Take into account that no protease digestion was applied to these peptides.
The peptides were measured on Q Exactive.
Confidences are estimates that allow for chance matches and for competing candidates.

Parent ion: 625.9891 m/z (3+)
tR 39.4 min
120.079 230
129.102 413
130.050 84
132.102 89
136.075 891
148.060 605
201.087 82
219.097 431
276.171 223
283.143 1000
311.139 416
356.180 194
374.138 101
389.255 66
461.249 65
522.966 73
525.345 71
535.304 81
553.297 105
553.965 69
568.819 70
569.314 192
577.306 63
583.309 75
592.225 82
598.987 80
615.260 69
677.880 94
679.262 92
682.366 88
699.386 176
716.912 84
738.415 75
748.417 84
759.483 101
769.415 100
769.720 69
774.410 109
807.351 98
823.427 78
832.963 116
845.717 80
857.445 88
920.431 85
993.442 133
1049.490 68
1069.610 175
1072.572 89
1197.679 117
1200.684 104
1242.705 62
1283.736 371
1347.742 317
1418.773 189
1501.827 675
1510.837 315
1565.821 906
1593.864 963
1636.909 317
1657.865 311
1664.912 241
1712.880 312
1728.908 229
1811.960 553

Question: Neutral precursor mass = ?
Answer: Take the m/z, subtract 1.00728, multiply what remains by 3, and you get 1874.945 Da.

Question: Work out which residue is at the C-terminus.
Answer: E (glutamate).

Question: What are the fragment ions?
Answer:
- 148.060: y1 +E
- 219.097: y2 +A
- 592.225: y5 +PEM[+15.9949]
- 679.262: y6 +S
- 807.351: y7 +K
- 920.431: y8 +I
- 1049.490: y9 +E
- 1418.773: y12 +KIK
- 1565.821: y13 +F
- 1712.880: y14 +F
- 311.139: b2 +YF
- 699.386: b5 +FKI
- 1069.610: b8 +KEI
- 535.304: b8²⁺
- 1510.837: b12
- 1657.865: b13 +M[+15.9949]
- 1728.908: b14 +A
- 130.050: y1-H2O
- 201.087: y2-H2O
- 615.260: y6-CH4SO
- 1501.827: y13-CH4SO
- 774.410: y13-H2O²⁺
- 682.366: b5-NH3
- 1593.864: b13-CH4SO
- 1664.912: b14-CH4SO
- 283.143: a2
- 276.171: int FK
- 374.138: int PEM[+15.9949]
- 389.255: int FKI
- 120.079: imm F
- 136.075: imm Y

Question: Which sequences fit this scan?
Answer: YFFKIKEIKSPEM[+15.9949]AE
Probability correct: 99%

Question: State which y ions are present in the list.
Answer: y1, y2, y5, y6, y7, y8, y9, y12, y13 and y14.

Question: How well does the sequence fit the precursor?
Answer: With a calculated m/z of 625.9902, the error comes to -1.8 ppm.

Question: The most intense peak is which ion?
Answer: mz=283.143; ion=a2; description=the first 2 residues (YF), charge 1+, minus CO